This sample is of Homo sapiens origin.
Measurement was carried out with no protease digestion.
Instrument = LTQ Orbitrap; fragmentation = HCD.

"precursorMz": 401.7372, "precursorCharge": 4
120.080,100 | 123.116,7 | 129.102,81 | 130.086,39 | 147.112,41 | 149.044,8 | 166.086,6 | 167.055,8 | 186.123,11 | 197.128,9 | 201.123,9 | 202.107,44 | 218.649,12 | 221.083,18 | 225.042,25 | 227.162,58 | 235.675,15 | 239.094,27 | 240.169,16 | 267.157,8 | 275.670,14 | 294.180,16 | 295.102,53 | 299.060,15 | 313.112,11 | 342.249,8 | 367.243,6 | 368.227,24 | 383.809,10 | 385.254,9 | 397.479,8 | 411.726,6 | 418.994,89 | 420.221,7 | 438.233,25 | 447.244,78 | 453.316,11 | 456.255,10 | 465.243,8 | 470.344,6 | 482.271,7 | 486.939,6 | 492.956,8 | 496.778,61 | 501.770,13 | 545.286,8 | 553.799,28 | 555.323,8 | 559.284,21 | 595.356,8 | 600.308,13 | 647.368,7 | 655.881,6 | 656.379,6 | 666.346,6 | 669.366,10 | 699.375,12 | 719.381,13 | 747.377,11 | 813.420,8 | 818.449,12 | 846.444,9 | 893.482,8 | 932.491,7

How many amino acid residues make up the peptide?
It has 14 residues.

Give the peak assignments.
120.08 = imm F, 129.10 = b2²⁺, 130.09 = y1-NH3, 147.11 = y1, 240.17 = b2-NH3, 294.18 = y2, 367.24 = b3-H2O, 368.23 = b3-NH3, 385.25 = b3, 397.48 = precursor-NH3⁴⁺, 411.73 = y7²⁺, 420.22 = y4-H2O, 438.23 = y4, 447.24 = y8²⁺, 456.26 = int ARLD, 496.78 = y9²⁺, 545.29 = y10-NH3²⁺, 553.80 = y10²⁺, 595.36 = b5-NH3, 647.37 = b12-NH3²⁺, 655.88 = b12²⁺, 656.38 = b12²⁺ M+1, 666.35 = y6, 893.48 = y8

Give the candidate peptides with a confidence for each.
KKQINVARLDGSFK (confidence 0.99)

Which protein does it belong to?
Prolow-density lipoprotein receptor-related protein 1 (LRP1, Q07954), residues 1681 to 1694.

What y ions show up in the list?
y1, y2, y4, y6, y7, y8, y9 and y10.

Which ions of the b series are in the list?
b2, b3 and b12.